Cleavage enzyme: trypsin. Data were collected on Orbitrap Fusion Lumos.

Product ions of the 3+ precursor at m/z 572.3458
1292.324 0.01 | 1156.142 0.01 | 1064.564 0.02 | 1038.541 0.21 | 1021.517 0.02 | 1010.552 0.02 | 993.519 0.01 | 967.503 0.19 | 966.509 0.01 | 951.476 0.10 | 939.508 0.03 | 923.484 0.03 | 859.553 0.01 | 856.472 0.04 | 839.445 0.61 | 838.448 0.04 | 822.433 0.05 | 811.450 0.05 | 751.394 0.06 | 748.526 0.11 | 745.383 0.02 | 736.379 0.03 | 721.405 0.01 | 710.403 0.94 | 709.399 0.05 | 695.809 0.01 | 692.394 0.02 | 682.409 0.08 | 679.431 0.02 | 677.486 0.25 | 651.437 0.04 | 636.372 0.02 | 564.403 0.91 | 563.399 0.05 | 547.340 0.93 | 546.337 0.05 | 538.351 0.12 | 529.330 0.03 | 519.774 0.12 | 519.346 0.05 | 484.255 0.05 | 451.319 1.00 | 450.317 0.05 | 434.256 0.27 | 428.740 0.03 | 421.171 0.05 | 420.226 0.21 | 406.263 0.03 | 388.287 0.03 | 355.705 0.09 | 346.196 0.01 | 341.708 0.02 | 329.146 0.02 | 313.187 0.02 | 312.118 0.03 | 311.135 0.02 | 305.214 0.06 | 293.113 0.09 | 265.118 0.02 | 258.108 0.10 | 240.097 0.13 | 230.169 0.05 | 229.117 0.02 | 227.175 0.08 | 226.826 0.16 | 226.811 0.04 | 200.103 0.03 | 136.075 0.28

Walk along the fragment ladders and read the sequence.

For the precursor at m/z 572.3458 in charge state 3+, the neutral mass is 1714.016 Da.

y ladder, read from the C-terminal end, beginning with water plus a proton (19.018):
y1 451.319: +432.301 = K(+304.21)
y2 564.403: +113.084 = L/I
y3 677.486: +113.083 = L/I
y4 748.526: +71.040 = A
The last y ion falls 966.50 short of MH+, which corresponds to an unassigned stretch

b-ion series, N-terminus onward, starting at 1.007 (a proton):
b1 434.256: +433.249 = E with the terminal +304.21
b2 547.340: +113.084 = L/I
b3 710.403: +163.063 = Y
b4 839.445: +129.042 = E
b5 967.503: +128.058 = Q
b6 1038.541: +71.038 = A
Taking water and the last b ion from MH+ leaves 658.47 = an unassigned stretch

The match is [+304.2071]-ELYEQALLK[+304.2071] (calculated mass 1714.016 Da). The steps do not tell L from I, so the letters chosen there are not shown by the ladders.

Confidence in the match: almost certain
Labelled peaks: 451.319 [y1], 564.403 [y2], 677.486 [y3], 748.526 [y4], 434.256 [b1], 547.340 [b2], 710.403 [b3], 839.445 [b4], 967.503 [b5], 1038.541 [b6], 859.553 [y5-NH3], 529.330 [b2-H2O], 692.394 [b3-H2O], 1021.517 [b6-NH3], 406.263 [a1], 519.346 [a2], 682.409 [a3], 811.450 [a4], 939.508 [a5], 1010.552 [a6], 200.103 [int. QA], 227.175 [int. LL], 240.097 [int. EQ-H2O], 258.108 [int. EQ], 265.118 [int. YE-CO], 293.113 [int. YE], 311.135 [int. EQA-H2O], 313.187 [int. QAL], 329.146 [int. EQA], 421.171 [int. YEQ], 136.075 [imm(Y)], 305.214 [tag ion]